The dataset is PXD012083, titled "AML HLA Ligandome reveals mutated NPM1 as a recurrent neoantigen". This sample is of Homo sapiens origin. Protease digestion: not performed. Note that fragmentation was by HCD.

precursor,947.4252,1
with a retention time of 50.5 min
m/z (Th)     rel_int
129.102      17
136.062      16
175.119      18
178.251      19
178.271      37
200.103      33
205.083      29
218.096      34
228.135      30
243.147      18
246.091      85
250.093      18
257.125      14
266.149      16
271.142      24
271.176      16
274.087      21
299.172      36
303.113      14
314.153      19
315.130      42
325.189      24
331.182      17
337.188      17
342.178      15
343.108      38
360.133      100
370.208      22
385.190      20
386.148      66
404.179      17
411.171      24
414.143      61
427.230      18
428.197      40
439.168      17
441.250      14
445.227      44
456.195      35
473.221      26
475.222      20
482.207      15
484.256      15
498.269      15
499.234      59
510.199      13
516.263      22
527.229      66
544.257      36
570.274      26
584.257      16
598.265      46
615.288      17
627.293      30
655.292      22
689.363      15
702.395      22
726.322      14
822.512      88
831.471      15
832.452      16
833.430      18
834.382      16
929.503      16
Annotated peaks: 205.083 y2+ +DA | 404.179 y5+ +AGA | 475.222 y6+ +A | 246.091 b2+ +NM | 303.113 b3+ +G | 360.133 b4+ +G | 473.221 b5+ +L | 544.257 b6+ +A | 615.288 b7+ +A | 315.130 y4-H2O+ | 456.195 b5-NH3+ | 527.229 b6-NH3+ | 598.265 b7-NH3+ | 655.292 b8-NH3+ | 726.322 b9-NH3+ | 218.096 a2+ | 445.227 a5+ | 516.263 a6+ | 200.103 int AAG | 228.135 int GGL | 271.142 int AAGA | 299.172 int GGLA
Best match: NMGGLAAGADA (99%)
Elemental formula: C37H62N12O15S; Monoisotopic mass: 946.4178 Da; Mass error: +0.1 ppm; Explained intensity: 44%; From protein: ATP-dependent 6-phosphofructokinase, platelet type (PFKP, Q01813); Taxon: Homo sapiens; Observed mass: 946.418 Da